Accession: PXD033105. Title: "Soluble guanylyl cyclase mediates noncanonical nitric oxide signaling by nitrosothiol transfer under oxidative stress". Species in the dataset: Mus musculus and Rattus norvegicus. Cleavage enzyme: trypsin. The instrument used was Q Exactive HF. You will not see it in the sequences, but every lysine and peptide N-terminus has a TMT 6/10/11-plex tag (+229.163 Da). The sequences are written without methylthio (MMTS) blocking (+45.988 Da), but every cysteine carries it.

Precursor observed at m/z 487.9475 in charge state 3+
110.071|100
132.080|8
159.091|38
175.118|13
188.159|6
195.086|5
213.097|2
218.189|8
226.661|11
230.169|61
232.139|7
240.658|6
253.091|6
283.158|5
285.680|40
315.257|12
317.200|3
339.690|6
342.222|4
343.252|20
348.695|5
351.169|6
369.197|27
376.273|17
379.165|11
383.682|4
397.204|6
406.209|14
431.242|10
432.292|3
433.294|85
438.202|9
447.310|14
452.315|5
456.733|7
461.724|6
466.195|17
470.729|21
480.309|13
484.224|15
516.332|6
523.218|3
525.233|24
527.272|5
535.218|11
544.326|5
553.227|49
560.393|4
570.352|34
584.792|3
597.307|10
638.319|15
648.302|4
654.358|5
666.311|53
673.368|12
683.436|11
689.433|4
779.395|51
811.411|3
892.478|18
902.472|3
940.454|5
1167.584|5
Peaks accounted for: 376.273 [y1 +K], 433.294 [y2 +G], 570.352 [y3 +H], 285.680 [y3^2], 683.436 [y4 +L], 342.222 [y4^2], 379.165 [b1 +C], 466.195 [b2 +S], 553.227 [b3 +S], 666.311 [b4 +I], 779.395 [b5 +L], 892.478 [b6 +L], 535.218 [b3-18], 648.302 [b4-18], 351.169 [a1], 438.202 [a2], 525.233 [a3], 638.319 [a4], 195.086 [internal HG], 110.071 [immonium H], 230.169 [cleaved tag]
Plausible peptides:
- CSSILLHGK [0.99]
Molecular formula: C58[13C]8H114N14[15N]2O16S2
Theoretical neutral mass: 1460.8249 Da
Cleavages seen: 8 of 8
Order not fixed by the main ion series: none